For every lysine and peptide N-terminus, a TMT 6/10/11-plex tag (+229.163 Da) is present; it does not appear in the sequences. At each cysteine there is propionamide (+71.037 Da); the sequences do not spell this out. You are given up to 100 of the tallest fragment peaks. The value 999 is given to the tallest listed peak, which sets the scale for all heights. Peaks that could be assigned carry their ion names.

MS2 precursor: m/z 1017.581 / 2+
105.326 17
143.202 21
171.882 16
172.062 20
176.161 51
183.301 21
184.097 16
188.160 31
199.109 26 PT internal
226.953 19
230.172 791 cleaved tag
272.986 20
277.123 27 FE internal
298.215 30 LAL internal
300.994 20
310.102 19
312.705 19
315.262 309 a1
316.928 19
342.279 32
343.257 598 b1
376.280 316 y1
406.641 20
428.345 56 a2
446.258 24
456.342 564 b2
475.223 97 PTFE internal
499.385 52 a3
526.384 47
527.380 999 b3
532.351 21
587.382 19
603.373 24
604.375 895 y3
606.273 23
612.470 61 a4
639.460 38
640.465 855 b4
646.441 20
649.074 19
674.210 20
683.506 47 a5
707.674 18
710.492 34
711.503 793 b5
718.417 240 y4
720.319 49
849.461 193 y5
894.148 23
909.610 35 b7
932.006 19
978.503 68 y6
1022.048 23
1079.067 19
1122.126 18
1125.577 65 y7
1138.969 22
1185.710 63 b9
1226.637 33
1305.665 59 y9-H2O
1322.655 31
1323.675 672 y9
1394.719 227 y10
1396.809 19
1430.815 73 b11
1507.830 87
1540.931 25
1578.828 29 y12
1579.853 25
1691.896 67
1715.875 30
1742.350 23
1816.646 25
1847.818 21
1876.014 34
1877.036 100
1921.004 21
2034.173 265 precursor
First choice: ILALAPTFEMNPMK (prob. 99%)
Modifications: only the fixed ones | Explained intensity: 86% | Bond coverage: 11 of 13 | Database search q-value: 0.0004 | Source protein: Contactin-1 (Cntn1, P12960) | Location: 408-421 | Organism: Mus musculus | Precursor neutral mass: 2033.147 Da | Order not fixed by the main ion series: P6-T7, P12-M13

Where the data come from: Sample origin: Mus musculus. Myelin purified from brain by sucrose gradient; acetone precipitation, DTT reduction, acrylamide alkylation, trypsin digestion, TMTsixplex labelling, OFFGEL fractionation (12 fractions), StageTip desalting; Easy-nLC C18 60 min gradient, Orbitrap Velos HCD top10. Sample conditions: material: brain myelin; mixed conditions: wild type and FA2H knockout at 6, 13 and 17 months. For digestion, trypsin was used. Acquisition was done on LTQ Orbitrap Velos. Charge deconvolution was applied to those fragments whose charge was readable.